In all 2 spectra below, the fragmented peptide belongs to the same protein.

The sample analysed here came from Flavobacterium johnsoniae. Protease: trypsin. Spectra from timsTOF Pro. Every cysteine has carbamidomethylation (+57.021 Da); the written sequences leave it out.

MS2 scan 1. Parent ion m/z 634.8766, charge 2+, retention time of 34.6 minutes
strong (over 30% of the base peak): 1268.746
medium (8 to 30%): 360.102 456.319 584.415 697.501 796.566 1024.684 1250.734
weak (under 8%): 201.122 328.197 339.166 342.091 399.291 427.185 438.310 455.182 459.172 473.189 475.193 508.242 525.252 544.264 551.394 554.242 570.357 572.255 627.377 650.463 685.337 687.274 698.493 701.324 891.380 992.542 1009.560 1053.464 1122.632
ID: EDDLVLKPVLK
ID confidence: 0.99
Explained peaks:
m/z 1268.746: parent
m/z 697.501: y6
m/z 456.319: y4
m/z 796.566: y7
m/z 584.415: y5
m/z 360.102: b3
m/z 1024.684: y9
m/z 572.255: b5
m/z 455.182: b4-H2O
m/z 438.310: y4-H2O
m/z 342.091: b3-H2O
m/z 544.264: a5
m/z 473.189: b4
m/z 1009.560: b9
m/z 554.242: b5-H2O
m/z 570.357: y10²⁺
m/z 1122.632: b10
m/z 685.337: b6
m/z 992.542: b9-NH3

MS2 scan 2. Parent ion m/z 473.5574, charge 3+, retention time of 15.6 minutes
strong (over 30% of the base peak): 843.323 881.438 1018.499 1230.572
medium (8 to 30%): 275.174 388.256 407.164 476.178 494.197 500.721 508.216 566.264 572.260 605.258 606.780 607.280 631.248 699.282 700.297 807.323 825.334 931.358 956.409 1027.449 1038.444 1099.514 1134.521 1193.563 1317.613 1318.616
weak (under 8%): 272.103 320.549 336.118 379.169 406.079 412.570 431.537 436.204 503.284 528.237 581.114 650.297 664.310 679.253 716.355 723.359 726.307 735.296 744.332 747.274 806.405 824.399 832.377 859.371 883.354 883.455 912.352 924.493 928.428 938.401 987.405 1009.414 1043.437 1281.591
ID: TSPDHGTGYDIAGK
ID confidence: 0.99
Explained peaks:
m/z 1230.572: y12
m/z 1018.499: y10
m/z 881.438: y9
m/z 1318.616: y13 isotope
m/z 1317.613: y13
m/z 607.280: y12-NH3²⁺
m/z 388.256: y4
m/z 508.216: internal PDHGT
m/z 275.174: y3
m/z 606.780: y12-H2O²⁺
m/z 723.359: y7
m/z 336.118: internal GYD
m/z 503.284: y5
m/z 806.405: y8-H2O
m/z 650.297: y13-H2O²⁺
m/z 735.296: b8-H2O

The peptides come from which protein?
4-hydroxythreonine-4-phosphate dehydrogenase (SAMN05444388_111148, A0A1M5TIW6).

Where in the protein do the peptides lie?
EDDLVLKPVLK (224-234), TSPDHGTGYDIAGK (296-309).

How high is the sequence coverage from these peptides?
That is 25 of 349 residues, so 7%.